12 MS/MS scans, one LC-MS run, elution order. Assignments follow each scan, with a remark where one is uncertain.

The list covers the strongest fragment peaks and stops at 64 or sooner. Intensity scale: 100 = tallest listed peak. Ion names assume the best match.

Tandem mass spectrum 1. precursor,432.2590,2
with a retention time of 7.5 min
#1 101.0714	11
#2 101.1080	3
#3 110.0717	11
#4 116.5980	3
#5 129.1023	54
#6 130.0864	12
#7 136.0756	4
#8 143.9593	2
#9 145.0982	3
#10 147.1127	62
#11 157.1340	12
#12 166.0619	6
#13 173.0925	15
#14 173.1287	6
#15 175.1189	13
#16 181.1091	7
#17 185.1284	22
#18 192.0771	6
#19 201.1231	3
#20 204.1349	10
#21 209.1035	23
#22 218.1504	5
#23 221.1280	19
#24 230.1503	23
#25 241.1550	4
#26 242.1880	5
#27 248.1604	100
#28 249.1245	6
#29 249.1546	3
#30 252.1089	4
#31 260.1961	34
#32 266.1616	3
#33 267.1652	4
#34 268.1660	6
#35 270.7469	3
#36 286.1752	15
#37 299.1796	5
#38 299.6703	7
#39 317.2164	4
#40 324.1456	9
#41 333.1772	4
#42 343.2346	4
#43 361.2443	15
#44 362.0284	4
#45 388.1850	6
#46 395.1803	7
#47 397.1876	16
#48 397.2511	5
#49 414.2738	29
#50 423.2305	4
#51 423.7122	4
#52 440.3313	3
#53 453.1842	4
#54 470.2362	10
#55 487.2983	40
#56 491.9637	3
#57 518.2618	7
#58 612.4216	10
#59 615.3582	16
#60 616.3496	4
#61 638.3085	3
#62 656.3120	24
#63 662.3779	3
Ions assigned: none made
Top candidate: no confident match

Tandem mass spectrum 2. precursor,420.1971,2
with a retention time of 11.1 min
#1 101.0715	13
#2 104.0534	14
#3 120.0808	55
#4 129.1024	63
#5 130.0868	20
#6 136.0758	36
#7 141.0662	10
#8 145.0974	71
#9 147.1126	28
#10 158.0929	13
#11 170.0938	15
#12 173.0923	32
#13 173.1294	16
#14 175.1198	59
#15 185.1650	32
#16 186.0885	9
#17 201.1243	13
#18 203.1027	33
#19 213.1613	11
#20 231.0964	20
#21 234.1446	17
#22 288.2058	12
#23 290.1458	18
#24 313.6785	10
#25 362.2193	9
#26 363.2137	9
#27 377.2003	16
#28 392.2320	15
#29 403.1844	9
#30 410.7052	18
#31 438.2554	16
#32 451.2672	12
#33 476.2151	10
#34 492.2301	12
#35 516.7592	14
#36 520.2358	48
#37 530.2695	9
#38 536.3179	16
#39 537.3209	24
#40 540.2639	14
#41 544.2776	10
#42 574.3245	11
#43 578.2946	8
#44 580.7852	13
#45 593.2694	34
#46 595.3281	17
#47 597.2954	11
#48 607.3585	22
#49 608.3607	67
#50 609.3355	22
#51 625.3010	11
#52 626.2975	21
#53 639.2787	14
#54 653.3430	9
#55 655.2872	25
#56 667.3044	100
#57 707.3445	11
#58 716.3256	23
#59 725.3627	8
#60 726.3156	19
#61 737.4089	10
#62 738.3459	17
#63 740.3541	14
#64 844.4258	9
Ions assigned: {"y1": 175.1198, "y2": 290.1458, "y4": 520.2358, "y5": 667.3044, "y6": 738.3459, "b2": 173.0923, "y1-NH3": 158.0929, "a2": 145.0974, "imm(F)": 120.0808}
Top candidate: TAFTEDR
Match probability: 0.80

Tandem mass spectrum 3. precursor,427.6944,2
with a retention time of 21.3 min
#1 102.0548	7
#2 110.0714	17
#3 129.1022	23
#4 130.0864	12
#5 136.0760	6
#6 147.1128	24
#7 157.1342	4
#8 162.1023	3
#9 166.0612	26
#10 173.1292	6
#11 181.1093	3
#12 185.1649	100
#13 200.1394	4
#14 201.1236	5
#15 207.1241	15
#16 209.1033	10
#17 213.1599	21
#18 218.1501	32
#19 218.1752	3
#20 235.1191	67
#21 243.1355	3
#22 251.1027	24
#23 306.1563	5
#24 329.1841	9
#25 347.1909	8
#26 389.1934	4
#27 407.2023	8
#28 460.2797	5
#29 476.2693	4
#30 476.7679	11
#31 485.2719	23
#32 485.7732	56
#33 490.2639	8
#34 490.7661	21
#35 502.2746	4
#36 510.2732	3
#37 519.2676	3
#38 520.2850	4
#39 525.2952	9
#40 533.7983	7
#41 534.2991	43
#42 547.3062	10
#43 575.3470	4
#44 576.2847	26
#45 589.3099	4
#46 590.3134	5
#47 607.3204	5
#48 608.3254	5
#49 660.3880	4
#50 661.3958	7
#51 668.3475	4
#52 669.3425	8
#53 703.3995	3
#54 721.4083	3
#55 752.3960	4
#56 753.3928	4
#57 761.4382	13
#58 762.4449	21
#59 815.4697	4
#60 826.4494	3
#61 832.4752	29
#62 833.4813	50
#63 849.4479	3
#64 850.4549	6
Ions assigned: {"y4": 519.2676, "y5": 576.2847, "a2": 251.1027, "imm(Y)": 136.0760}
Top candidate: DYGSAWR
Match probability: 0.35
Probable second peptide in the scan: LVPHATLSIEAK, 3+, precursor 426.92. Ions: y1 147.1128, b2 213.1599, y2 218.1501, y3 347.1909, y4 460.2797, y5 547.3062, y6 660.3880, y7 761.4382, y8 832.4752

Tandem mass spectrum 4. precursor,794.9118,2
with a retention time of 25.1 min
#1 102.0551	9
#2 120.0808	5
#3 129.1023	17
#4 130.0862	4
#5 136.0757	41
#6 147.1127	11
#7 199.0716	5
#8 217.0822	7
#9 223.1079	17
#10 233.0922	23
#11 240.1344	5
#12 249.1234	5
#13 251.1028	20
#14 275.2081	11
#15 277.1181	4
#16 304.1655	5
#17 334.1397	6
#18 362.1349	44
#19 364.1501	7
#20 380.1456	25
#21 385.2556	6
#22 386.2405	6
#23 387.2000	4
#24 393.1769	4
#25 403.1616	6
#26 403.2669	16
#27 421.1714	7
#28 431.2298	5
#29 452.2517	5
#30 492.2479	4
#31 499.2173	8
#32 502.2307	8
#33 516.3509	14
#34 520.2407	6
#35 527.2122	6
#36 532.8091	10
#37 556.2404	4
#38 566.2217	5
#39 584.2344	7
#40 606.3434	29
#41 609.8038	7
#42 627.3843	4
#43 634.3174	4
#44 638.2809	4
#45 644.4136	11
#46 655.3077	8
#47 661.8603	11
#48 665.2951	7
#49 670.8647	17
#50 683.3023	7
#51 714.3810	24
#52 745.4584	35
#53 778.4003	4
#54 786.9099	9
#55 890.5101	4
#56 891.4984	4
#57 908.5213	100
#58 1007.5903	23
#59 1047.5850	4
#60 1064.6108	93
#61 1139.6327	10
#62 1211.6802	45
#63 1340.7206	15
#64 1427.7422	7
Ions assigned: none made
Top candidate: not identified

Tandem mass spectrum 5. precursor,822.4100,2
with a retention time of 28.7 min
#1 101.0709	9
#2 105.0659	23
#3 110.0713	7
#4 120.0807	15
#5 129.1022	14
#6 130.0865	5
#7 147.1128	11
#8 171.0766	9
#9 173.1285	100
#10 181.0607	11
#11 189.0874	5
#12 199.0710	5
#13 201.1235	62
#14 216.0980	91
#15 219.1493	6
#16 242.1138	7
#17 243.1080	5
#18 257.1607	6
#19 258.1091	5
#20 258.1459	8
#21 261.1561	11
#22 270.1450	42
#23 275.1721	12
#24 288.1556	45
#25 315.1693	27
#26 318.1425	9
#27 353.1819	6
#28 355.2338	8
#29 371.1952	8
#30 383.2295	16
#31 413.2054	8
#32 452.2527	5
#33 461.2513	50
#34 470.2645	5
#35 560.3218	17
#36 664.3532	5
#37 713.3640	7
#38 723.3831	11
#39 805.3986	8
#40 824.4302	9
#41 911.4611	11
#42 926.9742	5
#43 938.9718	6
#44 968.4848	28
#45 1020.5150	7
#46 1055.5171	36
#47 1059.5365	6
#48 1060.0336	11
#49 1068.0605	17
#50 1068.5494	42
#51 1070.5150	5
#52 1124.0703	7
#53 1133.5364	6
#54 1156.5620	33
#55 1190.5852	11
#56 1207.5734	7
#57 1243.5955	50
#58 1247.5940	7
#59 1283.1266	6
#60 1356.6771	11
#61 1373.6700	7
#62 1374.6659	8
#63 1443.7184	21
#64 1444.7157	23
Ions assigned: none made
Top candidate: no confident match

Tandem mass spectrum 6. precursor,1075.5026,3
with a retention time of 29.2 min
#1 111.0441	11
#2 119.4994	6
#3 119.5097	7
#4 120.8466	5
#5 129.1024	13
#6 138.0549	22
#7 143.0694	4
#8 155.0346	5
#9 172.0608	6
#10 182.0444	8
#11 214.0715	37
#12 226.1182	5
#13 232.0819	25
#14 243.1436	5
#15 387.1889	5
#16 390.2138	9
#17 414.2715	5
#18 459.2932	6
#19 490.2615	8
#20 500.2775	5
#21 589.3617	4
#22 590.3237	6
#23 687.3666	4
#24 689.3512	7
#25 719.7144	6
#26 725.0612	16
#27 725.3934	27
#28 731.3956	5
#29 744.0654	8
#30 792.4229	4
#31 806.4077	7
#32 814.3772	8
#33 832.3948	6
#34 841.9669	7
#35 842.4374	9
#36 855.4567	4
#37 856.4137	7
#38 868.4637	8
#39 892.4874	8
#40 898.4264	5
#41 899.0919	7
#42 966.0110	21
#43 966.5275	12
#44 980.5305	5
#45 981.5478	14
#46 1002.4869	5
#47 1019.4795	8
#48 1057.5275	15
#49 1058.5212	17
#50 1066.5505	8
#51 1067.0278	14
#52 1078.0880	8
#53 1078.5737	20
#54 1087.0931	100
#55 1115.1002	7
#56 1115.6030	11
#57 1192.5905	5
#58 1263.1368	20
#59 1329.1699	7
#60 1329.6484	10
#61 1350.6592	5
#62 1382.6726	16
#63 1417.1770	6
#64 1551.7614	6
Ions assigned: none made
Top candidate: not identified

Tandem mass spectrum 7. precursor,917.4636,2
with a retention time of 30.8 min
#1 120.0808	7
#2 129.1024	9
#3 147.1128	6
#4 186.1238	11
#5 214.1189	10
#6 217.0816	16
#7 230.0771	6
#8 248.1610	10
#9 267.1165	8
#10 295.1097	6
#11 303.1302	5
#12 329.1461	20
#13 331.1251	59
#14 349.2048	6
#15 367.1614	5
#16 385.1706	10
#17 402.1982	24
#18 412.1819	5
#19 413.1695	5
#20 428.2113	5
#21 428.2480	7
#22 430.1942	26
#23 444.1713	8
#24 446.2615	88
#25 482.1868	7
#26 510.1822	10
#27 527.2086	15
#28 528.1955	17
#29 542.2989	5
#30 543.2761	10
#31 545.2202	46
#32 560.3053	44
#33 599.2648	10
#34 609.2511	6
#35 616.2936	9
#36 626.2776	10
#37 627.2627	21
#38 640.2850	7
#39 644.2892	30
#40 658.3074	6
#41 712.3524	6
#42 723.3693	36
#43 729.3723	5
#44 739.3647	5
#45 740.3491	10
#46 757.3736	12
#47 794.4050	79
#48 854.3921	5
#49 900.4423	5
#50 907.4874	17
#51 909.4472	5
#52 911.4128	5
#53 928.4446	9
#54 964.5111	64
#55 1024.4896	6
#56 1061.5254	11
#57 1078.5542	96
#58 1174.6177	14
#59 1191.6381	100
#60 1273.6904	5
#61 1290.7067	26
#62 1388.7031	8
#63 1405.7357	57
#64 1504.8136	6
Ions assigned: none made
Top candidate: no peptide assigned

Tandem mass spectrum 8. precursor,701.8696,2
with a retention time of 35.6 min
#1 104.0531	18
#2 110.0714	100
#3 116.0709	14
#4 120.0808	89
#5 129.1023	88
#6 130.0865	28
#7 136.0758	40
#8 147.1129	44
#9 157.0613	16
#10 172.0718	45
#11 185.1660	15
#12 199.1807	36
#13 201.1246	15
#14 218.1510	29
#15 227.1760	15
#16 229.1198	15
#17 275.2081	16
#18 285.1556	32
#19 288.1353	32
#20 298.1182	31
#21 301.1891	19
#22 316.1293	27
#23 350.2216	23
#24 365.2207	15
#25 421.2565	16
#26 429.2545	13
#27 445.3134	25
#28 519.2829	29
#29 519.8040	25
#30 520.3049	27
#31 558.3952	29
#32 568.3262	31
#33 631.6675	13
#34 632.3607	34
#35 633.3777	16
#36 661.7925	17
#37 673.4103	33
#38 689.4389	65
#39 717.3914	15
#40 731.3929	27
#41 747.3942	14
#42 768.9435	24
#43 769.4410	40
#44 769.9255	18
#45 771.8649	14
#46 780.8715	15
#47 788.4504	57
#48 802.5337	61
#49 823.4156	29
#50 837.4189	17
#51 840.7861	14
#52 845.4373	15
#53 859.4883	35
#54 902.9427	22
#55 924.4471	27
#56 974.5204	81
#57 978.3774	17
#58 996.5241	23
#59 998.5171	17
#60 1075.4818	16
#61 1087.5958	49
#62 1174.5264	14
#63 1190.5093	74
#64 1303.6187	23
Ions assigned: {"y1": 147.1129, "y5": 519.2829, "y6": 632.3607, "y8": 788.4504, "y9": 859.4883, "y10": 974.5204, "y11": 1087.5958, "b2": 316.1293, "y1-H2O": 129.1023, "y1-NH3": 130.0865, "b2-H2O": 298.1182, "a2": 288.1353}
Top candidate: EWIDAGVIGDVTK
Match probability: 0.95
Molecular formula: C63H99N15O21 | Protein match: Oxidoreductase domain protein (Celly_1603, F0RA83) | Order not shown by the fragments: E1-W2, G6-V7, G9-T12

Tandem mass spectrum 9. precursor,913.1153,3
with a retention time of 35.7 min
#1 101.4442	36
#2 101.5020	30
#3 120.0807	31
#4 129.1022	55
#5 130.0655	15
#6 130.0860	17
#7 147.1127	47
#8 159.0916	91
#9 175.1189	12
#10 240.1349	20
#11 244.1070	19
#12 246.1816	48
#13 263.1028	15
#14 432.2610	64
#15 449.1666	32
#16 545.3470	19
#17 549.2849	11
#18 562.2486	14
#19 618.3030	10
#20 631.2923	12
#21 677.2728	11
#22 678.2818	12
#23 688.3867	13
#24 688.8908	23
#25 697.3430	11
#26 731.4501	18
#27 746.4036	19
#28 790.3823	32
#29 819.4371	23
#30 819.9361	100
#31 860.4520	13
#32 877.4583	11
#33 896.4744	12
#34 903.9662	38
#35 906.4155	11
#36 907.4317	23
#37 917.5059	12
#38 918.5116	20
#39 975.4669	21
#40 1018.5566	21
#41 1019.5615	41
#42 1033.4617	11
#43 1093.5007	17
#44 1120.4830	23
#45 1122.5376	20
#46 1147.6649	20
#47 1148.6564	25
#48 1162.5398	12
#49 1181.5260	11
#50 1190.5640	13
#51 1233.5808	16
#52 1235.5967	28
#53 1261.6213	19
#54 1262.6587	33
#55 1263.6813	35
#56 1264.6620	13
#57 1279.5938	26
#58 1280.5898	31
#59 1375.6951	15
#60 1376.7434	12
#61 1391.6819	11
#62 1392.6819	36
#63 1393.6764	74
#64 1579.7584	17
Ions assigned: {"y1": 175.1189, "y3": 432.2610, "y9": 1033.4617, "y10": 1120.4830, "y11": 1233.5808, "b10": 1235.5967, "b10²⁺": 618.3030, "p-NH3³⁺": 907.4317, "imm(F)": 120.0807}
Top candidate: LFEEMKQTLDLGVLSGDNEGEKER
Match probability: 0.75
Probable second peptide in the scan: ADFDLDKTADSVIWVK, 2+, precursor 911.97. Ions: y1 147.1127, y2 246.1816, b4 449.1666, y4 545.3470, b5 562.2486, y6 731.4501, b8 906.4155, y8 917.5059, y9 1018.5566

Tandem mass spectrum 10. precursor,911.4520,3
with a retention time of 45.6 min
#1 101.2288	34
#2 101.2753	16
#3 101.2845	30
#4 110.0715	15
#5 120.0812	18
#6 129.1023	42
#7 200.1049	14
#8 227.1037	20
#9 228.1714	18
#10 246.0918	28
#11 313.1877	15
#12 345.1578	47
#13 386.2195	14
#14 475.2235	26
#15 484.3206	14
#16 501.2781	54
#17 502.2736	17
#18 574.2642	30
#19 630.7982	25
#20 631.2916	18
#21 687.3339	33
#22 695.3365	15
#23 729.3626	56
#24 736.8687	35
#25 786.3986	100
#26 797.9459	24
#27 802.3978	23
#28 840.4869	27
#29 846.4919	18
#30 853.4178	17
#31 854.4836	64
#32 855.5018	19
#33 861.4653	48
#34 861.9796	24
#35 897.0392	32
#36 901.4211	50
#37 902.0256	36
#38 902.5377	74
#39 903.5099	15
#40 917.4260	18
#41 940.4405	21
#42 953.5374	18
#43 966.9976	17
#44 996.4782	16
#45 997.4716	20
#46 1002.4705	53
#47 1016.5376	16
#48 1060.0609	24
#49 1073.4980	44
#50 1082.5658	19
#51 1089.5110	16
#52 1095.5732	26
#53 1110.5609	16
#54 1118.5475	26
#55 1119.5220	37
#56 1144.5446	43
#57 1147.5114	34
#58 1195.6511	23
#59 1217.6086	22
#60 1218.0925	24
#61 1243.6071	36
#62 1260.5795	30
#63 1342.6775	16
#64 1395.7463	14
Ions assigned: none made
Top candidate: no reliable match

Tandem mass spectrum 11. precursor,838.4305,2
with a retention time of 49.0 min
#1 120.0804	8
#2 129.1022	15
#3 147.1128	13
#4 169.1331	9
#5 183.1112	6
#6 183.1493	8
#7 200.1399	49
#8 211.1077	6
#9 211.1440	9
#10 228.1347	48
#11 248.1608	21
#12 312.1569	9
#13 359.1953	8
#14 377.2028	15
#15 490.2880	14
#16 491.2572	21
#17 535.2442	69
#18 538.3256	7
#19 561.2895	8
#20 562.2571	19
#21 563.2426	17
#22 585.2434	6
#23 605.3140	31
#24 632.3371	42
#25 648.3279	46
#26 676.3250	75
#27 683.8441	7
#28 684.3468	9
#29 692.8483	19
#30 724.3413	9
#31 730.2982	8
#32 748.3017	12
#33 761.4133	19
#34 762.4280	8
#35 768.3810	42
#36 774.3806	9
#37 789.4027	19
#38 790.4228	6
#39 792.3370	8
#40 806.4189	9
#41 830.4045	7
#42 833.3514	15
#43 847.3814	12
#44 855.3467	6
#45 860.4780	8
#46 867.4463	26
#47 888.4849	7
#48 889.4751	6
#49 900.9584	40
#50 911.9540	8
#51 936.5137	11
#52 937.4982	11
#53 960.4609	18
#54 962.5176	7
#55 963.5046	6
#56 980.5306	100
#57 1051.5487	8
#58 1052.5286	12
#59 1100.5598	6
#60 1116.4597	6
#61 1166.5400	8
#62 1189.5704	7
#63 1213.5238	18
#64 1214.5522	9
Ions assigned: none made
Top candidate: no confident match

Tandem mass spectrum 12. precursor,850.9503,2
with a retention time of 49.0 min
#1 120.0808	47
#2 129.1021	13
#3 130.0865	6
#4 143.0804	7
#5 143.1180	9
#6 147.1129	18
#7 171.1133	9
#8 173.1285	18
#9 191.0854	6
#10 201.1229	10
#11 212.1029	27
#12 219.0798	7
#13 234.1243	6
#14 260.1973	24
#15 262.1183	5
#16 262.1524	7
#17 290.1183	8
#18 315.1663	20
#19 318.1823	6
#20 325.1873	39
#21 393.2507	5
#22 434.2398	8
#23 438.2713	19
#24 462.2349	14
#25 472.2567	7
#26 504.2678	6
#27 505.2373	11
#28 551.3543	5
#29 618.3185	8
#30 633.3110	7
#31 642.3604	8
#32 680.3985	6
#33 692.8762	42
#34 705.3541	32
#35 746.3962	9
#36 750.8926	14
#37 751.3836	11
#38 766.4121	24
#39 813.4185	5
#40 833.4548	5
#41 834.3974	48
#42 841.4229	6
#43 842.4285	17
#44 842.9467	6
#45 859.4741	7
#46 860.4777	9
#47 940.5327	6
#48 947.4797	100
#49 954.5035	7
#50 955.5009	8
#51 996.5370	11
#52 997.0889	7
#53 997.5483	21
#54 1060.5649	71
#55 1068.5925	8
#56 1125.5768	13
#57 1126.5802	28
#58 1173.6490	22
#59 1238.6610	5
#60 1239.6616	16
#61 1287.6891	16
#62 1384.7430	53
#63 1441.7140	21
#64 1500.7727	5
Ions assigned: none made
Top candidate: no reliable match
Seems to contain ions of: SLNFIEHIIEEDLK, 2+, precursor 850.45. Ions: y1 147.1129, b2 201.1229, y2 260.1973, b3 315.1663, b4 462.2349, y4 504.2678, y5 633.3110, y6 746.3962, b7 841.4229, y7 859.4741, b8 954.5035, y8 996.5370, y9 1125.5768, y10 1238.6610

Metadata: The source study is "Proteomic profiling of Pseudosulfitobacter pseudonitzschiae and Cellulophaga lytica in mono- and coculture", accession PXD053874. Species in the dataset: Cellulophaga lytica and Pseudosulfitobacter pseudonitzschiae. Recorded for this sample: material: cells from agar colonies; medium: RMAR agar (1.2% agar). Peptides were produced with trypsin as the protease. The instrument was Orbitrap Exploris 480, and the fragmentation method was HCD.